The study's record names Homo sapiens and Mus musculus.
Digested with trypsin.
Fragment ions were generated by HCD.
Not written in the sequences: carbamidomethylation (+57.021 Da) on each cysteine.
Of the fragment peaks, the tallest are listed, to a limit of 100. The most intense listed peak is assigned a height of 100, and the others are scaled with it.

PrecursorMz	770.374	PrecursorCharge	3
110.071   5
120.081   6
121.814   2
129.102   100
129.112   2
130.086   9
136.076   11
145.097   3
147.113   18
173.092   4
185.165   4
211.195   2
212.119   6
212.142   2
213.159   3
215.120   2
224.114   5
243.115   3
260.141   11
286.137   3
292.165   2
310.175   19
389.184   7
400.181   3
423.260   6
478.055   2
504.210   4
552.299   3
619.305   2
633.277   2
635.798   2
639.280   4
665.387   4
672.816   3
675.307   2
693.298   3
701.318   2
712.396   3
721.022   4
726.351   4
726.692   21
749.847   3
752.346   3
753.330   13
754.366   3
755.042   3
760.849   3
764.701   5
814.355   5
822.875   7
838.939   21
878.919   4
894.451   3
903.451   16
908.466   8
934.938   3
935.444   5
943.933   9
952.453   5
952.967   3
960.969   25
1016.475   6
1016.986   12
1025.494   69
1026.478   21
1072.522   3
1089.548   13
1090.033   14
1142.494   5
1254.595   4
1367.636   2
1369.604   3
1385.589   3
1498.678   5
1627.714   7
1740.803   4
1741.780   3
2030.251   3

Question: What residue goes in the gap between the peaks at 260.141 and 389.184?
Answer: Difference 129.043, in line with glutamate (E) (residue mass 129.043).

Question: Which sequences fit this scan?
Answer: MKEDEPWRITDNELELYK [0.99]

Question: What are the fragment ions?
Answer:
mz,ion
129.102,y1-H2O
129.112,imm R
130.086,y1-NH3
136.076,imm Y
147.113,y1
243.115,b2-NH3
260.141,b2
292.165,y2-H2O
310.175,y2
389.184,b3
423.260,y3
504.210,b4
552.299,y4
665.387,y5
701.318,b11(2+)
726.692,y17(3+)
749.847,b12-NH3(2+)
764.701,prec-NH3(3+)
814.355,b13-NH3(2+)
822.875,b13(2+)
838.939,y13(2+)
894.451,y14-H2O(2+)
903.451,y14(2+)
908.466,y7
934.938,b15-H2O(2+)
935.444,b15-H2O(2+) M+1
943.933,b15(2+)
952.453,y15-NH3(2+)
960.969,y15(2+)
1016.475,y16-H2O(2+)
1016.986,y16-NH3(2+)
1025.494,y16(2+)
1089.548,y17(2+)
1498.678,b12-NH3
1627.714,b13-NH3
1740.803,b14-NH3